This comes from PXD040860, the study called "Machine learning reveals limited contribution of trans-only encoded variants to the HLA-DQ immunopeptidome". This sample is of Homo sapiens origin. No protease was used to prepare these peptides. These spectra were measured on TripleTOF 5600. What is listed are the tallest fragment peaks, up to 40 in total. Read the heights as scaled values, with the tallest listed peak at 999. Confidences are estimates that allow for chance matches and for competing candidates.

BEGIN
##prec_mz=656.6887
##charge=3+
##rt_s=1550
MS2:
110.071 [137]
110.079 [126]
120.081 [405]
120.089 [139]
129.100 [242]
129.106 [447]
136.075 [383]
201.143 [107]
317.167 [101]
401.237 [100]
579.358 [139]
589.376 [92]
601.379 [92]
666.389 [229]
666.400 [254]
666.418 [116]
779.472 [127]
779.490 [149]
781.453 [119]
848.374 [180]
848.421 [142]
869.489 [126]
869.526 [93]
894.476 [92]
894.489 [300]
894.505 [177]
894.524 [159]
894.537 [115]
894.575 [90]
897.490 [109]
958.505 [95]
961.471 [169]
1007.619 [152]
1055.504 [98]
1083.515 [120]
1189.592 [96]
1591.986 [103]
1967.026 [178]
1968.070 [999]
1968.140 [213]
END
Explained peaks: 579.358 is y4, 666.389 is y5, 779.472 is y6, 894.505 is y7, 897.490 is y14²⁺, 848.374 is b7, 961.471 is b8, 1189.592 is b10, 1968.070 is parent, 136.075 is immonium Y
Rank 1: SSM(ox)LREQILDLSKRYI [strong, 90%]
PTMs: oxidation on M3
Precursor mass error: -3.4 ppm
Bond coverage: 7 of 15
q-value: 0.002
Source protein: Alpha-1,6-mannosylglycoprotein 6-beta-N-acetylglucosaminyltransferase A (MGAT5, Q09328)
Organism: Homo sapiens
Measured neutral mass: 1967.044 Da
Order not fixed by the main ion series: M3-Q7, K13-I16